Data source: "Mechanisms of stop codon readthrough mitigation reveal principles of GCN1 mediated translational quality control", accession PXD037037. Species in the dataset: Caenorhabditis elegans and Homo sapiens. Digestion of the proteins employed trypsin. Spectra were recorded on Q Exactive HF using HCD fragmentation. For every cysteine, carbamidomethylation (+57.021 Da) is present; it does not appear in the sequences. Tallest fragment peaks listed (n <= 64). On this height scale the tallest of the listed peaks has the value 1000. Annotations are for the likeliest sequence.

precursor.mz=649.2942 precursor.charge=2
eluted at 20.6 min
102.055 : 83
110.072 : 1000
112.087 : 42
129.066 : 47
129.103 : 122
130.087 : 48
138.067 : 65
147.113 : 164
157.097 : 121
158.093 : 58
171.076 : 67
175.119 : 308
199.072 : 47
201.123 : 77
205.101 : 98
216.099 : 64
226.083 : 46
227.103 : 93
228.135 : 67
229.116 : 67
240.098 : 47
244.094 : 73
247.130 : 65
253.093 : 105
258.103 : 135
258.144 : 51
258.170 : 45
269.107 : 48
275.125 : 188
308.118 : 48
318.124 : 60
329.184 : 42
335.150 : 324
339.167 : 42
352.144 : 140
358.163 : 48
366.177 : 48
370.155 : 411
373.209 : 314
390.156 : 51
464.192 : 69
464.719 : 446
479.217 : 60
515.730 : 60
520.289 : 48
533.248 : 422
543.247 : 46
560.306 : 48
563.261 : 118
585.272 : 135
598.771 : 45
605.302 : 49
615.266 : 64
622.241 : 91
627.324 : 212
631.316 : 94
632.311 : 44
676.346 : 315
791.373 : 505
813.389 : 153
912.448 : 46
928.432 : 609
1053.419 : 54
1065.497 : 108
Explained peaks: {"y1+ +R": 175.119, "y2+ +C": 335.150, "y3+ +E": 464.192, "y4+ +V": 563.261, "y5+ +I": 676.346, "y6+ +D": 791.373, "y7+ +H": 928.432, "y7++": 464.719, "y8+ +H": 1065.497, "y8++": 533.248, "y9++ +M": 598.771, "b3+ +TMH": 370.155, "b5+ +HD": 622.241, "y1-NH3+": 158.093, "y2-NH3+": 318.124, "b3-H2O+": 352.144, "a2+": 205.101, "int(HH-CO)": 247.130, "int(HD)": 253.093, "int(MH)": 269.107, "int(HH)": 275.125, "int(HDI)": 366.177, "imm(E)": 102.055, "imm(H)": 110.072, "imm(R-NH3)": 112.087}
Putative IDs:
1. TMHHDIVECR - 99%
Matched intensity: 65%; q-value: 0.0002; Source protein: Nematode cuticle collagen N-terminal domain-containing protein (col-119, Q18799); Position in protein: 45-54; Species: Caenorhabditis elegans; Measured neutral mass: 1296.574 Da; Residues whose order the peaks leave open: none